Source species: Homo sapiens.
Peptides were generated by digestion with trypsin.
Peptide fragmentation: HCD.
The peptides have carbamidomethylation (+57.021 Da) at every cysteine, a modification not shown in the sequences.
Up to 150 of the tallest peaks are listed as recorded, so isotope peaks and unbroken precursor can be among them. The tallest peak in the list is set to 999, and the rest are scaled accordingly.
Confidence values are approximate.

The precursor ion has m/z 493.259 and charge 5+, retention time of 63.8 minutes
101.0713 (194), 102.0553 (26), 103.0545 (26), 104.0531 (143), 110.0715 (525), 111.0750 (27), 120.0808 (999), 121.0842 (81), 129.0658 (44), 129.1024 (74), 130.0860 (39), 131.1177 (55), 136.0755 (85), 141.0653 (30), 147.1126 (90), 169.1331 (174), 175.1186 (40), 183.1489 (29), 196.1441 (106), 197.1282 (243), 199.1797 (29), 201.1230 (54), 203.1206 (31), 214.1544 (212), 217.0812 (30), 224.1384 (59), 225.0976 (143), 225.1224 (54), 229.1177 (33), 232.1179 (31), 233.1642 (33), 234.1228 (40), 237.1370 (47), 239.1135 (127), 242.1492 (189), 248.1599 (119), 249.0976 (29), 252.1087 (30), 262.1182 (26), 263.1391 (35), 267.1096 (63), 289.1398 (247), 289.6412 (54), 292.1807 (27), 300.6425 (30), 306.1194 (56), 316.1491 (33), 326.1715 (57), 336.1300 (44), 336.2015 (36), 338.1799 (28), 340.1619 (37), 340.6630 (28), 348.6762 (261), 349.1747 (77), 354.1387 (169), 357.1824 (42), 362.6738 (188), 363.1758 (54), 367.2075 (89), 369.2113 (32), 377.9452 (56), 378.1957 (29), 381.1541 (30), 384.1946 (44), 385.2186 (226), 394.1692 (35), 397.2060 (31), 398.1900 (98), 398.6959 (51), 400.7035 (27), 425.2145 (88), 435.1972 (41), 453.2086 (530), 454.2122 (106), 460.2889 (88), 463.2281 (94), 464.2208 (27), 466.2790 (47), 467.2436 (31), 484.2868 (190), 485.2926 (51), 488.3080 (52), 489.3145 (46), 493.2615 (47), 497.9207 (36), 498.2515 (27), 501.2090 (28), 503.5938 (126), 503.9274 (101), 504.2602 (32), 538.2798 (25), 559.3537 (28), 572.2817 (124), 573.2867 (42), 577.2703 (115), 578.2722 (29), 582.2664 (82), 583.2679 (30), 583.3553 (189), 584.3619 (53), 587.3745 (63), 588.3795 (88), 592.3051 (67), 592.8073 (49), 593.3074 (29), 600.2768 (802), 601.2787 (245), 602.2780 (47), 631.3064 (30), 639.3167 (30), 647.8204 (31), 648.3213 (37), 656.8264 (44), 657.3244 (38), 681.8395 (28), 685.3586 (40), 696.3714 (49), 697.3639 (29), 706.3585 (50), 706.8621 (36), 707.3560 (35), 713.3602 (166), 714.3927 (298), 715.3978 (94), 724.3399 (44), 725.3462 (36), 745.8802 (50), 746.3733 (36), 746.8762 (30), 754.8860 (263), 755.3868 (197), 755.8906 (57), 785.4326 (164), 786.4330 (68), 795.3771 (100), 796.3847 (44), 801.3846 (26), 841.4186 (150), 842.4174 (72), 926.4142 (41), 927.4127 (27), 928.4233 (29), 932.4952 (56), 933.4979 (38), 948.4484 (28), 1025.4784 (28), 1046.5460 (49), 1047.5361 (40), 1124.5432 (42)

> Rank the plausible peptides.
HSEVFLQLPVEHNFAMVVHTK (confidence 0.99)

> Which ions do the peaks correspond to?
- immonium Q, 101.07
- immonium E, 102.06
- immonium M, 104.05
- immonium H, 110.07
- immonium H isotope, 111.08
- immonium F, 120.08
- immonium F isotope, 121.08
- y1-H2O, 129.10
- y1-NH3, 130.09
- y1, 147.11
- int. PV-CO, 169.13
- int. PV, 197.13
- int. EV-CO, 201.12
- int. LQ-CO, 214.15
- int. SE, 217.08
- b2, 225.10
- int. EV, 229.12
- int. NF-CO, 234.12
- int. HT, 239.11
- int. LQ, 242.15
- y2, 248.16
- int. EH-H2O, 249.10
- int. HN, 252.11
- int. NF, 262.12
- int. EH, 267.11
- y5++, 292.18
- b5++, 300.64
- int. SEV, 316.15
- int. PVE, 326.17
- b3-H2O, 336.13
- int. VVH, 336.20
- int. VHT, 338.18
- b3, 354.14
- b6++, 357.18
- y3-H2O, 367.21
- int. EHN, 381.15
- y3, 385.22
- a4, 425.21
- b4-H2O, 435.20
- b4, 453.21
- b4 isotope, 454.21
- int. PVEH, 463.23
- y4-H2O, 466.28
- int. MVVH, 467.24
- y4, 484.29
- y4 isotope, 485.29
- p^5, 493.26
- y13+++, 503.59
- y13+++ isotope, 503.93
- y13+++ 2nd isotope, 504.26
- a5, 572.28
- a5 isotope, 573.29
- int. PVEHN, 577.27
- int. PVEHN isotope, 578.27
- b5-H2O, 582.27
- b5-H2O isotope, 583.27
- y5, 583.36
- y5 isotope, 584.36
- y10++, 592.31
- y10++ isotope, 592.81
- y10++ 2nd isotope, 593.31
- b5, 600.28
- b5 isotope, 601.28
- b5 2nd isotope, 602.28
- y11-H2O++, 647.82
- y11-H2O++ isotope, 648.32
- y11++, 656.83
- y11++ isotope, 657.32
- y6-NH3, 697.36
- y12++, 706.36
- y12++ isotope, 706.86
- b6, 713.36
- y6, 714.39
- y6 isotope, 715.40
- int. PVEHNF, 724.34
- int. PVEHNF isotope, 725.35
- y13-H2O++, 745.88
- y13++, 754.89
- y13++ isotope, 755.39
- y13++ 2nd isotope, 755.89
- y7, 785.43
- y7 isotope, 786.43
- b7, 841.42
- b7 isotope, 842.42
- y8, 932.50
- y8 isotope, 933.50
- y9, 1046.55